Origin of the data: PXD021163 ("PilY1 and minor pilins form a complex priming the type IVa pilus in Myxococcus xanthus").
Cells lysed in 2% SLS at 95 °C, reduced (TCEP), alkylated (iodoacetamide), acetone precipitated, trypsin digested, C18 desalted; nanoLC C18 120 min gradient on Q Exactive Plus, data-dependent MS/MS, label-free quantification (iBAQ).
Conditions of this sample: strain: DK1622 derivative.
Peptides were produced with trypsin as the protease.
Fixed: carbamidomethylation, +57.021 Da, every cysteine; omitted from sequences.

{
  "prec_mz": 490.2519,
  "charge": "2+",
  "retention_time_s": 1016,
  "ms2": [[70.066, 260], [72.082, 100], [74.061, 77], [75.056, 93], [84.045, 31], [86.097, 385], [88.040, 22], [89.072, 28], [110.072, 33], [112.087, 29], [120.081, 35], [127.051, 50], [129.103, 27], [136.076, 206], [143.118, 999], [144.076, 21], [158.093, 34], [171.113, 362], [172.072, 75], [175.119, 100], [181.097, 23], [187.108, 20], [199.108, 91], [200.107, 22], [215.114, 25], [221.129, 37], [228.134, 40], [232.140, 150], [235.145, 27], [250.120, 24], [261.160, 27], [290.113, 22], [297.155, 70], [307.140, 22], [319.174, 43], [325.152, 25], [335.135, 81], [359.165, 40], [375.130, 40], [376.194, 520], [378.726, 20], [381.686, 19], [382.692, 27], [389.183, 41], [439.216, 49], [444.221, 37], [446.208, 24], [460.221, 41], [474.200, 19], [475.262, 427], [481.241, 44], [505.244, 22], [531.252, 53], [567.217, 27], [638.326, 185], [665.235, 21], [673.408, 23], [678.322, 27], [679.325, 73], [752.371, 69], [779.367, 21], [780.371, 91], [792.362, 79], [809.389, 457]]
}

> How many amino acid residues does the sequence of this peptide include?
Residues: 10.

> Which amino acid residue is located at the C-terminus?
Arginine (R).

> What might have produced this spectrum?
GIGNYVGSGR (prob. 99%)

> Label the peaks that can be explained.
y1+ 175.12, y2+ 232.14, y3+ 319.17, y4+ 376.19, y5+ 475.26, y6+ 638.33, y7+ 752.37, y8+ 809.39, b2+ 171.11, b3+ 228.13, b5+ 505.24, y1-NH3+ 158.09, y2-NH3+ 215.11, y4-NH3+ 359.17, y8-NH3+ 792.36, b4-NH3+ 325.15, a2+ 143.12, precursor-H2O++ 481.24, internal-GN-CO 144.08, internal-GN 172.07, internal-GNY 335.14, immonium V 72.08, immonium L/I 86.10, immonium R-NH3 112.09, immonium Y 136.08
Likely also present: TPTFSPDGR, charge 2, m/z 489.24; its peaks: b2+ 199.11, y4+ 444.22, y5+ 531.25, y6+ 678.32, y7+ 779.37